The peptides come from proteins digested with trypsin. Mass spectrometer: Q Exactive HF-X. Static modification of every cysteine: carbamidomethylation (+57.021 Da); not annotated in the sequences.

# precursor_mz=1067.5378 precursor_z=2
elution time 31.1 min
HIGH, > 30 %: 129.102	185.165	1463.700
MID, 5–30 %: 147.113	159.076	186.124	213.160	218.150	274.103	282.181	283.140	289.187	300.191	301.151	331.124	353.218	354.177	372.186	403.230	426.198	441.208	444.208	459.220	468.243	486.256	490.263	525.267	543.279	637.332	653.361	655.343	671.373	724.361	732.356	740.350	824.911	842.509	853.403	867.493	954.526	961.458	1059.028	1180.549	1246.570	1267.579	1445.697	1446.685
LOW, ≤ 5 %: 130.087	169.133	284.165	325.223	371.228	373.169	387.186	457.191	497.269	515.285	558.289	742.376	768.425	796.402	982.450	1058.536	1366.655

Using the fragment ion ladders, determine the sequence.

At charge 2+, a precursor m/z of 1067.5378 gives a neutral mass of 2133.061 Da.

y ions read from the C-terminal end; the starting point is water plus a proton (19.018):
y1 147.113: +128.095 = K
y2 218.150: +71.037 = A
y3 289.187: +71.037 = A
y4 403.230: +114.043 = N
y5 490.263: +87.033 = S
y6 637.332: +147.069 = F
y7 724.361: +87.029 = S
y8 853.403: +129.042 = E
y9 982.450: +129.047 = E
y11 1180.549: +198.099 = a mass that would fit P + T
y12 1267.579: +87.030 = S
y13 1366.655: +99.076 = V
y14 1463.700: +97.045 = P
Mass difference, last y ion to MH+: 670.37 = residues left unassigned

Start at 1.007 (a proton) and follow the b series from the N-terminus:
b2 213.160: +212.153 = a mass that would fit L/I + V
b3 300.191: +87.031 = S
b4 371.228: +71.037 = A
b5 486.256: +115.028 = D
b6 543.279: +57.023 = G
b7 671.373: +128.094 = K
b8 768.425: +97.052 = P
b9 867.493: +99.068 = V
b10 954.526: +87.033 = S

What the steps support is [212.153]SADGKPVS[198.099]EESFSNAAK; they leave the rest open.

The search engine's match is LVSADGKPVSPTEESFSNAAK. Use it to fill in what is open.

212.153 Da is LV, whose residues add up to 212.152.
198.099 Da is PT, whose residues add up to 198.100.
Peptide mass: 2133.059 Da (calculated).

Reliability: very strong, 99%
Identified fragments: y1 (147.113); y2 (218.150); y3 (289.187); y4 (403.230); y5 (490.263); y6 (637.332); y7 (724.361); y8 (853.403); y9 (982.450); y11 (1180.549); y12 (1267.579); y13 (1366.655); y14 (1463.700); y14(2+) (732.356); y15(2+) (796.402); y16(2+) (824.911); y19(2+) (961.458); b2 (213.160); b3 (300.191); b4 (371.228); b5 (486.256); b6 (543.279); b7 (671.373); b8 (768.425); b9 (867.493); b10 (954.526); y1-H2O (129.102); y1-NH3 (130.087); y14-H2O (1445.697); y14-NH3 (1446.685); b3-H2O (282.181); b4-H2O (353.218); b5-H2O (468.243); b6-H2O (525.267); b7-H2O (653.361); a2 (185.165); a6 (515.285); precursor-H2O(2+) (1058.536); precursor-NH3(2+) (1059.028); internal SA (159.076); internal GK (186.124); internal SAD (274.103); internal DGK (301.151); internal KPV (325.223); internal SADG (331.124); internal ADGK (372.186); internal VSAD (373.169); internal PTEE (457.191)